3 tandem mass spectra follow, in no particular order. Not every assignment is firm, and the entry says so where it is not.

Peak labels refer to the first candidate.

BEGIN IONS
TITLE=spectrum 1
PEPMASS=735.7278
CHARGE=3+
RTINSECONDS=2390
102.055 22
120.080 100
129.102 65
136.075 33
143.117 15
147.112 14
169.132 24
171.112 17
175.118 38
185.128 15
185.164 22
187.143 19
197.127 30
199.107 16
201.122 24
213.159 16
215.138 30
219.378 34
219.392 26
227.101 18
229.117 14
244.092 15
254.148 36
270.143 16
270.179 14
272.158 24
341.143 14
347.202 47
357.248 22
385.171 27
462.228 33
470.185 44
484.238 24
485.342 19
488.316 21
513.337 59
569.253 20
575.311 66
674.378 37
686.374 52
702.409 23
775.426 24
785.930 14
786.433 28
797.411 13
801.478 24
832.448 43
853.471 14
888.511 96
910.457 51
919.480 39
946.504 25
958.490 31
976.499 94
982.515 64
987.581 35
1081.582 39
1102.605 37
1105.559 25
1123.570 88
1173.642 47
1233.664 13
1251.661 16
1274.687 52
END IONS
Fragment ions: 147.112 -> y1; 832.448 -> y7; 1123.570 -> y9; 185.128 -> b2; 272.158 -> b3; 1081.582 -> b9; 129.102 -> y1-H2O; 1105.559 -> y9-H2O; 958.490 -> y15-NH3++; 254.148 -> b3-H2O; 102.055 -> Imm-E; 136.075 -> Imm-Y
Leading candidate: ALSYLYEKLYQKQIDSNK via the M+1 peak (0.70)

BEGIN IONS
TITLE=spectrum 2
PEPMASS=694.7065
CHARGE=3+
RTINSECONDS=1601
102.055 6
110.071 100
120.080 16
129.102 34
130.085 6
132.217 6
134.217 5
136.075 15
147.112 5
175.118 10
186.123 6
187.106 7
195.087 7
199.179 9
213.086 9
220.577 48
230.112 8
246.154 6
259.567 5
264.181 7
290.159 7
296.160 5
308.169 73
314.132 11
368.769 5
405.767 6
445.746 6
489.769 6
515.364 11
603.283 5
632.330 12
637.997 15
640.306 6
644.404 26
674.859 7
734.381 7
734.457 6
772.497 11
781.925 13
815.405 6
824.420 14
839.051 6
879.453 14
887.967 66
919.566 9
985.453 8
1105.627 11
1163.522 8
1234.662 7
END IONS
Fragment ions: 147.112 -> y1; 515.364 -> y4; 644.404 -> y5; 772.497 -> y6; 919.566 -> y7; 1105.627 -> y9; 1234.662 -> y10; 674.859 -> y11++; 781.925 -> y13++; 887.967 -> y15++; 637.997 -> y16+++; 308.169 -> b3; 734.381 -> b7; 1163.522 -> b11; 129.102 -> y1-H2O; 130.085 -> y1-NH3; 879.453 -> y15-NH3++; 290.159 -> b3-H2O; 603.283 -> b6-H2O; 195.087 -> int GH; 213.086 -> int PD; 314.132 -> int PDT; 102.055 -> Imm-E; 110.071 -> Imm-H; 120.080 -> Imm-F
Leading candidate: LGHPDTLNQ(deam)GEFKELVRK (0.85) or LGHPDTLN(deam)QGEFKELVRK (0.15)
Chemical formula: C92H148N26O29 | Theoretical neutral mass: 2081.0906 Da | Precursor error: +3.4 ppm

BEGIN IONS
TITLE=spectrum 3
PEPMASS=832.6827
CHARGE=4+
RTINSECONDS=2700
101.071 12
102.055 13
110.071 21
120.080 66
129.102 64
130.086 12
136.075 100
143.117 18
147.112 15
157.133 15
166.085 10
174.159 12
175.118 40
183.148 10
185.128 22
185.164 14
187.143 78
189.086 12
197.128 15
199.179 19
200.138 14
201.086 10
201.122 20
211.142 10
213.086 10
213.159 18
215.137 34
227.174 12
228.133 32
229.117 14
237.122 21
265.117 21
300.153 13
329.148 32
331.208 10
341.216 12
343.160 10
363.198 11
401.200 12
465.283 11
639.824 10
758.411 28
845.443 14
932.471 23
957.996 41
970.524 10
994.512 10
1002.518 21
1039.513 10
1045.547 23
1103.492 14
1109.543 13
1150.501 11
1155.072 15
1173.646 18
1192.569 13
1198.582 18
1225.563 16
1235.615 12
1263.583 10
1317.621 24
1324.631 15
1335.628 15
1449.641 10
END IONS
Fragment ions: 175.118 -> y1; 758.411 -> y7; 845.443 -> y8; 932.471 -> y9; 1045.547 -> y10; 1173.646 -> y11; 1002.518 -> y18++; 227.174 -> b2; 465.283 -> b4; 994.512 -> b9; 1109.543 -> b10; 970.524 -> y18-CH4SO++; 1192.569 -> b11-H2O; 199.179 -> a2; 343.160 -> int LDN; 110.071 -> Imm-H; 120.080 -> Imm-F
Leading candidate: IITHPNFNGN(deam)TLDNDIM(ox)LIKLSSPATLNSR via the M+1 peak (0.75) or IITHPN(deam)FNGNTLDNDIM(ox)LIKLSSPATLNSR via the M+1 peak (0.10)

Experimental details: Species sampled: Homo sapiens. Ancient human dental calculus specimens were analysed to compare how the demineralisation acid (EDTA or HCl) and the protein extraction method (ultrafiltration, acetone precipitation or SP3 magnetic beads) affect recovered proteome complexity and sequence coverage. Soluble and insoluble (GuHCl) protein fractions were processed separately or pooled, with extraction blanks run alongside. Experimental condition: material: ancient dental calculus. Proteins were cut into peptides with trypsin.